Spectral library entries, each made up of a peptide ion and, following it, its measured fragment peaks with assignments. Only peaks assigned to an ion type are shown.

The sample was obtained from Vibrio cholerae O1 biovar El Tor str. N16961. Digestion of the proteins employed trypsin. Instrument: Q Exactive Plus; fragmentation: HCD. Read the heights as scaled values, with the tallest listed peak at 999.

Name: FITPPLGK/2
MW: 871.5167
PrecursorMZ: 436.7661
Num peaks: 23
120.081 919 immonium F
129.102 410 y1-18
130.086 84 y1-17
143.117 31 internal LG-28
147.113 178 y1
171.113 145 internal LG
183.148 31 internal PL-28
187.144 96 internal IT-28
199.107 163 internal TP
204.133 117 y2
211.144 48 internal PL
215.138 47 internal IT
233.164 999 a2
261.159 238 b2
278.148 27 internal TPP-18
296.159 37 internal TPP
308.198 33 internal PPL
409.246 49 internal ITPP
414.270 299 y4
511.324 609 y5
594.358 104 y6-18
612.371 681 y6
725.446 33 y7
How sure: 99%

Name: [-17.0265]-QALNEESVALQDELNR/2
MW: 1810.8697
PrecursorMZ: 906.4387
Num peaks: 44
101.071 76 immonium Q
175.119 149 y1
187.108 55 internal SV
226.082 48 internal NE-18
228.133 137 internal LN
242.150 42 internal LQ
244.092 174 internal NE
259.092 38 internal EE
268.165 32 a3
289.161 97 y2
296.159 68 b3
339.165 511 internal LNE-18
355.124 58 internal NEE-18
357.175 52 internal LNE
373.134 117 internal NEE
382.209 46 a4
402.245 95 y3
410.202 159 b4
486.220 37 internal LNEE
522.220 63 b5-17
531.289 173 y4
539.245 644 b5
646.315 267 y5
650.278 30 b6-18
651.261 81 b6-17
668.286 185 b6
737.308 163 b7-18
738.298 62 b7-17
755.319 53 b7
756.361 54 y6-18
757.350 59 y6-17
774.372 373 y6
836.378 132 b8-18
887.456 488 y7
925.429 36 b9
940.476 31 y8-18
941.471 53 y8-17
958.493 999 y8
1057.561 256 y9
1144.594 483 y10
1255.620 50 y11-18
1256.607 27 y11-17
1273.636 276 y11
1402.680 80 y12
How sure: 99%

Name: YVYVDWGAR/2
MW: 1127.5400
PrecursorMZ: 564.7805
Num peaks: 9
136.075 999 immonium Y
159.091 60 immonium W
175.118 451 y1
235.143 660 a2
263.139 154 b2
489.255 368 y4
604.284 137 y5
703.346 146 y6
866.410 613 y7
How sure: 90%